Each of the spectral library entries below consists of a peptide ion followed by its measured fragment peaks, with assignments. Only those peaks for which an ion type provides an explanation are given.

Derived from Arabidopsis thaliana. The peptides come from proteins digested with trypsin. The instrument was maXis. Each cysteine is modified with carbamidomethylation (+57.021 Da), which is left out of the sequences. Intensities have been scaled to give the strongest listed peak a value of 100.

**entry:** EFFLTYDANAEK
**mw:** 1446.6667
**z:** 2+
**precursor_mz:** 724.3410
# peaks
249.119: 21 = a2, 258.142: 18 = y2-H2O,
277.118: 19 = b2, 461.242: 21 = y4,
532.273: 27 = y5, 620.299: 21 = b5-H2O,
647.295: 22 = y6, 810.362: 72 = y7,
911.414: 100 = y8, 1024.490: 71 = y9,
1171.556: 15 = y10, 1172.568: 20 = y10 M+1
END
Certainty: 0.99